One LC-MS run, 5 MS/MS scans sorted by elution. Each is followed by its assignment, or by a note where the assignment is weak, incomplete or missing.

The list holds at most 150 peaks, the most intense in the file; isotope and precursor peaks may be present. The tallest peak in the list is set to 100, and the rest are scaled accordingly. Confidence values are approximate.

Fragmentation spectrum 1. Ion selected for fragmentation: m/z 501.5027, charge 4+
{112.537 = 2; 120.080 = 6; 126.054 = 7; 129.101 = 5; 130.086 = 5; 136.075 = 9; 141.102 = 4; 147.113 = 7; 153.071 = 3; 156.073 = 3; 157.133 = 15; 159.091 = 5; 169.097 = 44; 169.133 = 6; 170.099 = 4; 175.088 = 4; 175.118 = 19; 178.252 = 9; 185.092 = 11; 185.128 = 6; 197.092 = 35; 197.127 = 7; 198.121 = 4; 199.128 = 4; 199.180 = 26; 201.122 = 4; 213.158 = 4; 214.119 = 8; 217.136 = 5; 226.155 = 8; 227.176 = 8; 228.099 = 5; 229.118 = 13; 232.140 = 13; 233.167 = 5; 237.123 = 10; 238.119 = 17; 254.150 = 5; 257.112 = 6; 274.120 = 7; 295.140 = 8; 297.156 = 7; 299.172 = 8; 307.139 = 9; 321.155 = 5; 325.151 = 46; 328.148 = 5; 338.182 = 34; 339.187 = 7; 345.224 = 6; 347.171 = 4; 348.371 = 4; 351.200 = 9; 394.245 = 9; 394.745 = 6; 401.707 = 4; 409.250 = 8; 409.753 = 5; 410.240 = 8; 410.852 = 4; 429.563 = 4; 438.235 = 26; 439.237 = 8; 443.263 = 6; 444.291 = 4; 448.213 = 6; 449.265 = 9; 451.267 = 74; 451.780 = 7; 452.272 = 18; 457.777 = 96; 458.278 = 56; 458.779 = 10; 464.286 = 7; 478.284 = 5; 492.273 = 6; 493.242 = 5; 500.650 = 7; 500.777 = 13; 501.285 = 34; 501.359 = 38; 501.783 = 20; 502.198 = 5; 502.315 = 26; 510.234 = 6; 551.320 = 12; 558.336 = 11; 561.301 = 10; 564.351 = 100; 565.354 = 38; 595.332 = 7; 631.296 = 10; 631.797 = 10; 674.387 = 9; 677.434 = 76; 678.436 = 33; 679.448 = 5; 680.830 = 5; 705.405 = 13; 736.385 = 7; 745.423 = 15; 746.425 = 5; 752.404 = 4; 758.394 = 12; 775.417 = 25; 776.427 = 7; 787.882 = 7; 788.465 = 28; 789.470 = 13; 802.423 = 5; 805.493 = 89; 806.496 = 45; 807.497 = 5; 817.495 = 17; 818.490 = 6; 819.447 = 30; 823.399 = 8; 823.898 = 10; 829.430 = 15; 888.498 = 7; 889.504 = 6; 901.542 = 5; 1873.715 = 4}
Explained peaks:
175.118	y1
232.140	y2
347.171	y3
510.234	y4
631.296	y10++
680.830	y11++
787.882	y13++
823.399	y14++
227.176	b2
199.180	a2
136.075	Imm-Y
631.797	y10++ isotope
823.898	y14++ isotope
ID: LLMADVVHDEELKYN[Deamidated]GR - 90%
Mass error: -0.6 ppm
Bond coverage: 9 of 16

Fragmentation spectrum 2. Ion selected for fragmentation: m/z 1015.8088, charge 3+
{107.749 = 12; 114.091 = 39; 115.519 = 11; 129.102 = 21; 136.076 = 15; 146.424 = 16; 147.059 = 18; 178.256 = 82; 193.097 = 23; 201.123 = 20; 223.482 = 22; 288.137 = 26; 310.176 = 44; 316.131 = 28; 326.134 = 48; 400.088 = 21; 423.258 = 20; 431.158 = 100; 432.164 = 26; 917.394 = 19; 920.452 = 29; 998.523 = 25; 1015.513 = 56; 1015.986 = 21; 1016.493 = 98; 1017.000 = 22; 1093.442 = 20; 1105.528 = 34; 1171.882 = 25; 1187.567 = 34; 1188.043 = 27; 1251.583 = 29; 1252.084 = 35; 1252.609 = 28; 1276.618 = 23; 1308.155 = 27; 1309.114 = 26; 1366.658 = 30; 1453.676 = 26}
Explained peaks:
310.176	y2
423.258	y3
920.452	y15++
1105.528	y18++
1251.583	y20++
316.131	b2
431.158	b3
1093.442	b8
129.102	y1-H2O
114.091	a1
288.137	a2
136.076	Imm-Y
432.164	b3 isotope
1252.084	y20++ isotope
ID: [+42.0106]-VC[+71.0371]DIEYEQLC[+71.0371]NVDSKDINEDILYK - 40%

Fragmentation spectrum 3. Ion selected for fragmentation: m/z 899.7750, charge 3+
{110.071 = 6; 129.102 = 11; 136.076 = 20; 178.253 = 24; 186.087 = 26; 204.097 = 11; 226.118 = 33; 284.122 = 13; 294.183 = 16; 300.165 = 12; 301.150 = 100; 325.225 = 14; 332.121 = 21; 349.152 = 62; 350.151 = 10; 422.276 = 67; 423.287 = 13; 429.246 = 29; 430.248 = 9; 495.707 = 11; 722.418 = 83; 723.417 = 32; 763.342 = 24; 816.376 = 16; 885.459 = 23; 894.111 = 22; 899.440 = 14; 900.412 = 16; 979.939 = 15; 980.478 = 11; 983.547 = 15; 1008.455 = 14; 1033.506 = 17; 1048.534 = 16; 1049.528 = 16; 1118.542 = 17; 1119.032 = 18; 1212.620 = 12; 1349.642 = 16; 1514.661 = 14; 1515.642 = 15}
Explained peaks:
204.097	y2
301.150	y3
429.246	y4
722.418	y7
1048.534	y9
1118.542	y19++
186.087	b2
349.152	b3
1349.642	b12
284.122	y3-NH3
332.121	b3-NH3
763.342	b7-NH3
816.376	b14-H2O++
979.939	b16-NH3++
226.118	internal PQ
294.183	internal PPV
325.225	internal PVK
422.276	internal PPVK
110.071	Imm-H
136.076	Imm-Y
430.248	y4 isotope
723.417	y7 isotope
1049.528	y9 isotope
ID: QGYLGNFVNNEIHYYYPPVKPQG - 90%
Mass error: +0.3 ppm
Bond coverage: 9 of 22
Cleavage: one end was not made by the enzyme

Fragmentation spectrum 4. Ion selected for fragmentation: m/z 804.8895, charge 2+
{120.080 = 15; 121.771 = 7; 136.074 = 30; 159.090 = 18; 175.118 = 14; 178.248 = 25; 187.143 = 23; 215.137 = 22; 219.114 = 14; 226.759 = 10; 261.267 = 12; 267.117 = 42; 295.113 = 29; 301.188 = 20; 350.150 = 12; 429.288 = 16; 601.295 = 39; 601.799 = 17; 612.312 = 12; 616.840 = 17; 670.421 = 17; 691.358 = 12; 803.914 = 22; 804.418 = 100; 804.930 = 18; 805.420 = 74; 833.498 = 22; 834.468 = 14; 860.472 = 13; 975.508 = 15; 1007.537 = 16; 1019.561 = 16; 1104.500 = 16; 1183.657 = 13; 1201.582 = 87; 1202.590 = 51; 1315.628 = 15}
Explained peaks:
175.118	y1
860.472	y7
975.508	y8
1201.582	y10
601.295	y10++
295.113	b2
267.117	a2
136.074	Imm-Y
159.090	Imm-W
601.799	y10++ isotope
1202.590	y10 isotope
ID: YMLPEDDSAIIWR - 85%
Mass error: -0.6 ppm
Bond coverage: 5 of 12
Cleavage: one end was not made by the enzyme

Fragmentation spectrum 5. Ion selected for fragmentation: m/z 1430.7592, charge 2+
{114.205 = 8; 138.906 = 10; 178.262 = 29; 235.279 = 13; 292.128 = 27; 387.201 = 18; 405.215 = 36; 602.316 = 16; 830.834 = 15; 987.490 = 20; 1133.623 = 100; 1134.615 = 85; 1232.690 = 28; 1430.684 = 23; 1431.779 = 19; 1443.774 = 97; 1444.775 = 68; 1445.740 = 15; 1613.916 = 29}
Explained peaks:
1133.623	y9
1232.690	y10
1443.774	y12
1613.916	y14
292.128	b2
405.215	b3
387.201	b3-H2O
602.316	b5-NH3
1444.775	y12 isotope
ID: QYLITQN[Deamidated]GSIQGLPNVPQELKDLYK - 70% or QYLITQNGSIQ[Deamidated]GLPNVPQELKDLYK - 10%

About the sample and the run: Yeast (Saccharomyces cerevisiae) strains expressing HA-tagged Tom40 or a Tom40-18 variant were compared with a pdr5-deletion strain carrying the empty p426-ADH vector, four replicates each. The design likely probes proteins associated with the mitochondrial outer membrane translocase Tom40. The enzyme used for digestion was trypsin. The data were collected using HCD fragmentation.